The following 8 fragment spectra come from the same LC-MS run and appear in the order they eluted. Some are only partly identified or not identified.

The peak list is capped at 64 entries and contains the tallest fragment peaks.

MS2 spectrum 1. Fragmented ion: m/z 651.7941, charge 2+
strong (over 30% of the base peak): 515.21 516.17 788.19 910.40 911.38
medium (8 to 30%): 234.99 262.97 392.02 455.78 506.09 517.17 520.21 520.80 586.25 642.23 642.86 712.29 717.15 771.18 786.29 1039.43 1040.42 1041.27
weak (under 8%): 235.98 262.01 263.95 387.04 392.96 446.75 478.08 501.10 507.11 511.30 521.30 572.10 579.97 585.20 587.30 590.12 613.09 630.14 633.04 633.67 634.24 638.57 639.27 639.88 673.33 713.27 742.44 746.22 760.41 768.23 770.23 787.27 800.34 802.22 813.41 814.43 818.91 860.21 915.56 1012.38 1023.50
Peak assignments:
y2	262.01
y5	515.21
y6	586.25
y7	673.33
y8	802.22
b4	387.04
b5	501.10
b6	630.14
b7	717.15
b8	788.19
b11	1041.27
y10-NH3	1012.38
b6-NH3	613.09
b8-H2O	770.23
b8-NH3	771.18
prec-H2O^2+	642.86
y6 M+1	587.30
Possible sequences:
1. SGELNESAPGVQD	firm, 99%
Mods: none | Precursor error: +0.1 ppm | Bond coverage: 6 of 12 | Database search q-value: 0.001

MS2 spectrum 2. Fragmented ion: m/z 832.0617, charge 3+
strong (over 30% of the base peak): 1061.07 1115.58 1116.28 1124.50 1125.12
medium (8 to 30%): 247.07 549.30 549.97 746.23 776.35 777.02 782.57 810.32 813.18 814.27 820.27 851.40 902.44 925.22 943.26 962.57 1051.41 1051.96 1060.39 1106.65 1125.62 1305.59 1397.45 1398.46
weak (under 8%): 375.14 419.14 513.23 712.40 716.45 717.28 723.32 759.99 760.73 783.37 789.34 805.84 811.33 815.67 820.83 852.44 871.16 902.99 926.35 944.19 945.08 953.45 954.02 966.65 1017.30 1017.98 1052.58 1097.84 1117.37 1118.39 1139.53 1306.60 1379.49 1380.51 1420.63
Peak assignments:
y2	247.07
y3	375.14
y10^2+	549.30
y14^2+	776.35
y16^2+	902.44
y18^2+	1017.30
y19^3+	712.40
y20^3+	746.23
b8	943.26
b12	1397.45
b14^2+	813.18
b17^2+	962.57
b19^2+	1060.39
b20^2+	1124.50
b21^3+	782.57
b7-H2O	810.32
b8-H2O	925.22
b12-H2O	1379.49
b17-H2O^2+	953.45
b19-H2O^2+	1051.41
b20-H2O^2+	1115.58
b20-NH3^2+	1116.28
b7-H2O M+1	811.33
b8-H2O M+1	926.35
b8 M+1	944.19
b12-H2O M+1	1380.51
b12 M+1	1398.46
Possible sequences:
1. EETTTEHDPIEDARPTTPVKPM	good, 90%
Mods: none | Precursor error: -2.4 ppm | Bond coverage: 11 of 21 | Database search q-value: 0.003

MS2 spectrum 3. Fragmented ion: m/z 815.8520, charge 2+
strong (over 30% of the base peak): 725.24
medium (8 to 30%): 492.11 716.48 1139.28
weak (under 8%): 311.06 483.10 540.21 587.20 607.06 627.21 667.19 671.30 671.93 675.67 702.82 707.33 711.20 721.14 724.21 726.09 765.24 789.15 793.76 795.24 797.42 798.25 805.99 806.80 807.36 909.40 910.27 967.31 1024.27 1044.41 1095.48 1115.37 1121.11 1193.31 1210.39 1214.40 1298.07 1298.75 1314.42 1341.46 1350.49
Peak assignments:
y4	492.11
y7	721.14
y11	1115.37
b7	724.21
b9	910.27
b10	967.31
b11	1024.27
b12	1139.28
b14	1350.49
b14^2+	675.67
b15^2+	725.24
b15-H2O^2+	716.48
Possible sequences:
1. DGEDVAHVSGGDPNVY	firm, 99%
Mods: none | Precursor error: -0.8 ppm | Bond coverage: 8 of 15 | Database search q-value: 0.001

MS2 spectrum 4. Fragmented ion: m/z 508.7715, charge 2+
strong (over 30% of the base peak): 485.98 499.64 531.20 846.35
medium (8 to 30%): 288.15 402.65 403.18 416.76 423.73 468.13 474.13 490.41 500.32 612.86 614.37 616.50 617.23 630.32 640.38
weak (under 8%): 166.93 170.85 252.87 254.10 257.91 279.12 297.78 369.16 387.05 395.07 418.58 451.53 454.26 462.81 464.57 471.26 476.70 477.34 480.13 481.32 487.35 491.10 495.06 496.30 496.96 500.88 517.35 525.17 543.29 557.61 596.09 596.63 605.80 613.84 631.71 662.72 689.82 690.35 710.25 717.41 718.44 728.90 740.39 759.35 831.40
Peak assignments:
y2	288.15
y3	403.18
y4	474.13
y5	531.20
y6	630.32
y7	759.35
y8	846.35
y8^2+	423.73
b4	387.05
b5	485.98
b6	543.29
b7	614.37
b4-H2O	369.16
b5-H2O	468.13
b6-H2O	525.17
prec-H2O^2+	499.64
Possible sequences:
1. GLSEVGADLR	firm, 99%
Mods: none | Precursor error: -1.4 ppm | Bond coverage: 7 of 9 | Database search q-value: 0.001

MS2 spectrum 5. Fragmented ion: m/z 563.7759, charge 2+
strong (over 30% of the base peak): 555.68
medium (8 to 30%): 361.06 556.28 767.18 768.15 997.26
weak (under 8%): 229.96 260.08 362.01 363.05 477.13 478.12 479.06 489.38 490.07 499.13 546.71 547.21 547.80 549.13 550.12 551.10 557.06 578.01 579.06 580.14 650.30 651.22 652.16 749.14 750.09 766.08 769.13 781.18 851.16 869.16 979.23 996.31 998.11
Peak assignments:
y2	260.08
y3	361.06
y5	549.13
y6	650.30
b4	477.13
b7	766.08
y9-NH3	996.31
prec-NH3^2+	555.68
Possible sequences:
1. LSFETGMTQL	tentative, 50%
2. none of these	tentative, 50%

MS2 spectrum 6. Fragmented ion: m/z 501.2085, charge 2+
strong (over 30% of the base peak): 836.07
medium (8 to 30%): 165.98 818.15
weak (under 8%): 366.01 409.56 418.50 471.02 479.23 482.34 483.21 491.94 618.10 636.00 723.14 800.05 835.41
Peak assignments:
y1	165.98
y3	366.01
b5	636.00
b6	723.14
b7	836.07
b4-H2O	471.02
b5-H2O	618.10
b7-H2O	818.15
prec-H2O^2+	491.94
Possible sequences:
1. EEDDFSIF	fair, 70%
2. none of these	speculative, 30%

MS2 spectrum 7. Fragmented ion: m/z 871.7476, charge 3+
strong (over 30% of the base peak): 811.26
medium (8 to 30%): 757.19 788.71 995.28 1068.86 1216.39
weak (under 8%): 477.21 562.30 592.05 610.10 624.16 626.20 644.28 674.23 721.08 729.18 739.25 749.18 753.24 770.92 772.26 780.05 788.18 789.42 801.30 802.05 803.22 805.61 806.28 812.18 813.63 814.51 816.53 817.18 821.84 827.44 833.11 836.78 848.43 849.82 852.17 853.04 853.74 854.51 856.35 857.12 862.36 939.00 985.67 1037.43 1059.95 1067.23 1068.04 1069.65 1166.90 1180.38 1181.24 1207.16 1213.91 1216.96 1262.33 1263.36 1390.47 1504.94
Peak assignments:
y4	477.21
y5	624.16
y7	852.17
b6	721.08
b15^2+	788.71
b20^2+	995.28
b21^2+	1068.86
b23^2+	1166.90
b24^2+	1216.39
b21-H2O^2+	1059.95
Possible sequences:
1. FEEVDTPELSTAGAEGGADLFPVVY	good, 90%
Mods: none | Precursor error: +1.5 ppm | Bond coverage: 7 of 24 | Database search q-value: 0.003

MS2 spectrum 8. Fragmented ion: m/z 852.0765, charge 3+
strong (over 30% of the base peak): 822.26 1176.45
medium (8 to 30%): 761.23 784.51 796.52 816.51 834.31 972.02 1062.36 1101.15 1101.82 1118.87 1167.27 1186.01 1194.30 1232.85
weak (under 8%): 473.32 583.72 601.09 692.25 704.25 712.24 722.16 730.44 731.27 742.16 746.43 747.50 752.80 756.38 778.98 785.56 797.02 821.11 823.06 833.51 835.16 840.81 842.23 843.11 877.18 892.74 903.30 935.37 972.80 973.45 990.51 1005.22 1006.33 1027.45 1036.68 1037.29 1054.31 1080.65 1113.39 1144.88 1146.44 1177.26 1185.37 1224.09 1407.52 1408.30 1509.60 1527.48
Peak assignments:
b13^2+	756.38
b18^2+	1062.36
b19^2+	1118.87
b20^2+	1176.45
b21^2+	1232.85
y7-NH3	784.51
y7-NH3 M+1	785.56
Possible sequences:
1. MEHLVDINDVESEEIEQLLDLA	good, 90%
Mods: none | Precursor error: -3.1 ppm | Bond coverage: 5 of 21 | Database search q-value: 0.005

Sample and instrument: Species listed for the study: Halobacterium salinarum and Homo sapiens. Sample details: strain: NRC-1; material: gas vesicle-depleted cell lysate; medium: complex Halobacterium medium with trace metals (CM+). The enzyme used for digestion was trypsin. Fragmentation by CID; spectra measured on LTQ Orbitrap. Low-resolution MS/MS; allow 0.5 m/z on fragment masses.